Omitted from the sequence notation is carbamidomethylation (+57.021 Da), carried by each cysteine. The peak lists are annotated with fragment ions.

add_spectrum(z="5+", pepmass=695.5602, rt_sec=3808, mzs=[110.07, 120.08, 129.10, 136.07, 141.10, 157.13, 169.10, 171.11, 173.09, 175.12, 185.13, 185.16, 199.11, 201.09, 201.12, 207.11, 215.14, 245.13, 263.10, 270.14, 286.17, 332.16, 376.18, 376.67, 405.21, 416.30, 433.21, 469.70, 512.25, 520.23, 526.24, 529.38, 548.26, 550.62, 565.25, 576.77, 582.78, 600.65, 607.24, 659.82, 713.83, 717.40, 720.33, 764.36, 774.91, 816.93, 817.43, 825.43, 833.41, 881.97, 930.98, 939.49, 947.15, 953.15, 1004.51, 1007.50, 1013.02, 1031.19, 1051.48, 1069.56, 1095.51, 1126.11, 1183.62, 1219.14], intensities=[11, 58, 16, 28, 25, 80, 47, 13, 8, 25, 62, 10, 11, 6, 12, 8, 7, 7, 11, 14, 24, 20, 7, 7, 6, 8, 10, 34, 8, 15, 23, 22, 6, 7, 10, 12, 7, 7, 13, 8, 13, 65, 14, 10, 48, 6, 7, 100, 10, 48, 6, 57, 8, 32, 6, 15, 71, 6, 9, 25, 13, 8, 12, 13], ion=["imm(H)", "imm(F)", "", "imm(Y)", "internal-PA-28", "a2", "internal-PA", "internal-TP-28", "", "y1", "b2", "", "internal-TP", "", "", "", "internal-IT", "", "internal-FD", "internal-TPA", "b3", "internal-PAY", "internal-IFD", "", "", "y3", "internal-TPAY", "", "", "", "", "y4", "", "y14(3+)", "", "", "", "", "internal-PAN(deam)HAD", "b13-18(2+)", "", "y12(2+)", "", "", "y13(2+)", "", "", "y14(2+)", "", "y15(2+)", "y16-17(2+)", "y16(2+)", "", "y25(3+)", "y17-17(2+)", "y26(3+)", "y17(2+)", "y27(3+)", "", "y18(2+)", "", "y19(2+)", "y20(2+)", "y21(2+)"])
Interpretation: AITPAYPAN(deam)HADIIFDITDGNLRDSFDIIKR
Confidence: 65%
Close rivals: AITPAYPANHADIIFDITDGNLRDSFDIIKR isolated at M+1, probability 25%
A deamidated peptide is hard to tell from a heavier isotope of the unmodified one.
Measured neutral mass: 3472.765 Da

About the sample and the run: Protein cleavage by trypsin. Run on Q Exactive HF-X.